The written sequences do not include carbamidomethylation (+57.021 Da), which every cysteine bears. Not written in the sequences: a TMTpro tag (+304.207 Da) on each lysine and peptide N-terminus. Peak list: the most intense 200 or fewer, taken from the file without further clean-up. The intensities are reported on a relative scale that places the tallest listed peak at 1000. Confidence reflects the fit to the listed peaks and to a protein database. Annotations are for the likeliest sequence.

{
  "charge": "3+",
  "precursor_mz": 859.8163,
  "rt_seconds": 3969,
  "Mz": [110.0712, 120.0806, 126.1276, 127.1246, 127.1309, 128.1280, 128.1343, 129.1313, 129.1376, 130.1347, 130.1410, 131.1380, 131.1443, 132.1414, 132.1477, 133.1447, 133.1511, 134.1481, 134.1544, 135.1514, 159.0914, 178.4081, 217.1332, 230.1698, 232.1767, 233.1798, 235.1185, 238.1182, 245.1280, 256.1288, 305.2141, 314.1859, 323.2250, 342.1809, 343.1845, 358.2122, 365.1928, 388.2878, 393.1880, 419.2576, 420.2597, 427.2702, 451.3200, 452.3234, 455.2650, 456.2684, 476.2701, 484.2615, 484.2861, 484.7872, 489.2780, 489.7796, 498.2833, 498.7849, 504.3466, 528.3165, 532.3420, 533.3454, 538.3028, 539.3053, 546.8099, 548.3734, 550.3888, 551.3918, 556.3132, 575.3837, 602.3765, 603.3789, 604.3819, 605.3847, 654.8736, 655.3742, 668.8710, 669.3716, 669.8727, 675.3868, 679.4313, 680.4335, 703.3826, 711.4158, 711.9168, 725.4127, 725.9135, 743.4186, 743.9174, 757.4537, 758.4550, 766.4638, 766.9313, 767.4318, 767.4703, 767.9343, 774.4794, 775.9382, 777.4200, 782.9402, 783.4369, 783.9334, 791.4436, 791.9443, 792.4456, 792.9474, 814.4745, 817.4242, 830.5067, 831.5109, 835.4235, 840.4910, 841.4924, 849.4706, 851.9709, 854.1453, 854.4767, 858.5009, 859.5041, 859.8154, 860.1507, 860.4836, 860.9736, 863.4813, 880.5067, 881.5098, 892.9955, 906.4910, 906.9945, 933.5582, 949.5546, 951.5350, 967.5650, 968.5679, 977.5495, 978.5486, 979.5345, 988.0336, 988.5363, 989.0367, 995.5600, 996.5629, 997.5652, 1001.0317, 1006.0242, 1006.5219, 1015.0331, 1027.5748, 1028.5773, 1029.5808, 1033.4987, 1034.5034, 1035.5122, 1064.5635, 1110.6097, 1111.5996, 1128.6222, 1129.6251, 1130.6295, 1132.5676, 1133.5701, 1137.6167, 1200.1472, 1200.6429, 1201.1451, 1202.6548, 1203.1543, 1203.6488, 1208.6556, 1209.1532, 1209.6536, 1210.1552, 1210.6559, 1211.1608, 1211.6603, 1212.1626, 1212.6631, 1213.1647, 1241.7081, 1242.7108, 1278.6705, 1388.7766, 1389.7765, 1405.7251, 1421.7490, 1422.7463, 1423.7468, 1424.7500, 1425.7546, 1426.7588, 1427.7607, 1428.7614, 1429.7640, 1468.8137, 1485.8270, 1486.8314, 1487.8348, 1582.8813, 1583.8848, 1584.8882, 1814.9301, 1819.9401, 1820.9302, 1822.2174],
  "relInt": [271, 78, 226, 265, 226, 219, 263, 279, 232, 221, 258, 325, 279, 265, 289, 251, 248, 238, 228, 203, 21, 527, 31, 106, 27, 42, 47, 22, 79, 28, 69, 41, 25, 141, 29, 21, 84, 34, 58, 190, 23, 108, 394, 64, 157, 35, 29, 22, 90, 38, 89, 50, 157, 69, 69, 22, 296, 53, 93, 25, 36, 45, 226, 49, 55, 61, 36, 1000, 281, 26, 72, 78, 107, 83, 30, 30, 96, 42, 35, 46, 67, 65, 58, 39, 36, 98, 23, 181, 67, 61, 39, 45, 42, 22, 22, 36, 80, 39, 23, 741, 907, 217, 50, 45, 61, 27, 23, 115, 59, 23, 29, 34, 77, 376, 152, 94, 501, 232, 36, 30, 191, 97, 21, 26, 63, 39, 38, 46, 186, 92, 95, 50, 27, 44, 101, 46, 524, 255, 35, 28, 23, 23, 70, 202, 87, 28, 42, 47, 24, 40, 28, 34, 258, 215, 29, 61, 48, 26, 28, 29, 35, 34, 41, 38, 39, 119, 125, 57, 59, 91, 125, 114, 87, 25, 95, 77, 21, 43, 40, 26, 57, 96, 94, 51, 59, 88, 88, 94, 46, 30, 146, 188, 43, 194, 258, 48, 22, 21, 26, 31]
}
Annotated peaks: b3 at 603.3789 | y11++ iso1 at 792.4456 | y11++ at 791.9443 | b7 at 995.5600 | y1 at 451.3200 | reporter ion at 131.1380 | b2 at 532.3420 | reporter ion at 132.1477 | b3 iso1 at 604.3819 | reporter ion at 131.1443 | reporter ion at 129.1313 | immonium H at 110.0712 | reporter ion at 132.1414 | reporter ion at 127.1246 | reporter ion at 128.1343 | y7 at 1128.6222 | reporter ion at 130.1410 | y11 iso1 at 1583.8848 | b7 iso1 at 996.5629 | reporter ion at 133.1447 | reporter ion at 133.1511 | reporter ion at 134.1481 | reporter ion at 129.1376 | reporter ion at 134.1544 | reporter ion at 126.1276 | reporter ion at 127.1309 | y2 at 550.3888 | reporter ion at 130.1347 | reporter ion at 128.1280 | y11++ iso2 at 792.9474 | y7 iso1 at 1129.6251 | reporter ion at 135.1514 | y6 at 1027.5748 | y11 at 1582.8813 | y5 at 880.5067 | b1 at 419.2576 | y10 iso1 at 1486.8314 | a7 at 967.5650 | y4 at 766.4638 | b7++ at 498.2833 | internal-PPFI at 455.2650 | y10 at 1485.8270 | internal-PPF at 342.1809 | b6-H2O at 840.4910 | b10++ at 668.8710 | y15++ iso1 at 988.5363 | b5 at 757.4537 | y5 iso1 at 881.5098 | y3 at 679.4313 | b7-H2O at 977.5495 | y8 at 1241.7081 | precursor+++ at 859.8154 | a7 iso1 at 968.5679 | b7-H2O++ at 489.2780 | y6 iso1 at 1028.5773 | b10++ iso1 at 669.3716 | y11-NH3++ at 783.4369 | internal-PF at 245.1280 | immonium F at 120.0806 | precursor-NH3+++ iso1 at 854.4767 | y8 iso1 at 1242.7108 | y16-NH3++ at 1015.0331 | a2 at 504.3466 | b7++ iso1 at 498.7849 | whole tag at 305.2141 | b12-H2O++ at 766.9313 | b11++ at 725.4127 | y1 iso1 at 452.3234 | a3 at 575.3837 | b12-H2O++ iso1 at 767.4318 | b6-H2O iso1 at 841.4924 | internal-PGTH at 393.1880 | b11++ iso1 at 725.9135 | internal-PPFIT at 556.3132 | b2 iso1 at 533.3454 | b7-H2O++ iso1 at 489.7796 | b7-H2O iso1 at 978.5486 | y2 iso1 at 551.3918 | y11 iso2 at 1584.8882 | internal-HP at 235.1185 | y15++ iso2 at 989.0367 | b12-H2O++ iso2 at 767.9343 | y15++ at 988.0336 | y9 at 1388.7766 | y10 iso2 at 1487.8348 | y3 iso1 at 680.4335 | y9 iso1 at 1389.7765 | y4 iso1 at 767.4703 | y11-NH3++ iso1 at 783.9334 | y10++ at 743.4186 | y10++ iso1 at 743.9174 | y11-H2O++ at 782.9402 | b8++ at 546.8099 | b7 iso2 at 997.5652 | internal-PPFI iso1 at 456.2684 | internal-PPFITF at 703.3826 | precursor-NH3+++ at 854.1453 | y7-NH3 at 1111.5996 | internal-PF-CO at 217.1332 | y10-NH3 at 1468.8137 | y5-NH3 at 863.4813 | b10++ iso2 at 669.8727 | y7 iso2 at 1130.6295 | internal-PPF iso1 at 343.1845 | internal-PGT at 256.1288 | y6 iso2 at 1029.5808 | y7-H2O at 1110.6097 | b14++ at 906.4910 | b3 iso2 at 605.3847 | b5 iso1 at 758.4550 | b1 iso1 at 420.2597 | b13++ at 849.4706 | b16-NH3++ at 1006.0242 | b16-NH3++ iso1 at 1006.5219 | internal-PGT-H2O at 238.1182 | b12++ at 775.9382 | internal-PFI at 358.2122
Proposed sequence: NLAPGTHPPFITFNSEVK
Confidence: confident, 99%
Alternatives: n/a
Modified residues: only the fixed ones | Chemical formula: C107[13C]14H187N25[15N]4O32 | Mass error: +0.9 ppm | Cleavages seen: 15 of 17 | Protein: Chloride intracellular channel protein 4 (CLIC4, Q9Y696) | Order taken from the database: P4-G5, T6-H7

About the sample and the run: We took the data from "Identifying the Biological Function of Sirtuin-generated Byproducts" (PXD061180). The sample was obtained from Homo sapiens. Recorded for this sample: strain: HCT116; material: cell lysate; extract: soluble fraction after 48-58 °C heat gradient; multiplexed treatments: water control, O-acetyl-ADP-ribose, ADP-ribose, nicotinamide, NAD, AMP (1 mM each). Digested with trypsin. Spectra from Orbitrap Fusion Lumos, fragmentation method HCD.